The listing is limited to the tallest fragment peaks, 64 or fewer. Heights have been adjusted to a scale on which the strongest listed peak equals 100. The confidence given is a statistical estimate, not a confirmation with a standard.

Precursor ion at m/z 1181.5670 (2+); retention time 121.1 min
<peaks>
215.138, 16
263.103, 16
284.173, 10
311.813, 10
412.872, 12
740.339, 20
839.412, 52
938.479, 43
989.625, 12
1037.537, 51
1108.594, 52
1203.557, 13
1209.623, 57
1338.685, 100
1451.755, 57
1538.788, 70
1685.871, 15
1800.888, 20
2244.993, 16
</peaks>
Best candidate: FDLGEDFSIETAVVVC(cam)ELYR
Confidence in the match: 0.99
Formula: C106H160N24O35S | Precursor error: -0.2 ppm | Matched intensity: 86% | Bond coverage: 12 of 19 | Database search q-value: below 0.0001 | Source protein: Uncharacterized protein YceE (yceE, O34384) | Residues: 144-163 | Organism: Bacillus subtilis | Order taken from the database: F1-D2, L3-E5, C16-R20
Fragment annotation: 1338.69: y11, 1538.79: y13, 1451.76: y12, 1209.62: y10, 1108.59: y9, 839.41: y6, 1037.54: y8, 938.48: y7, 740.34: y5, 1800.89: y15, 263.10: b2, 1685.87: y14

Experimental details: Species listed for the study: Escherichia coli and Bacillus subtilis subsp. subtilis 6051-HGW. Sample conditions: strain: ATCC 6051; material: cells; medium: Bacillus minimal medium with glucose; treatment: glucose-2-13C labeling; dose: 0% 13C2 glucose (natural abundance). The peptides result from digestion with trypsin. The instrument in this experiment was Q Exactive Plus; ions were fragmented by HCD.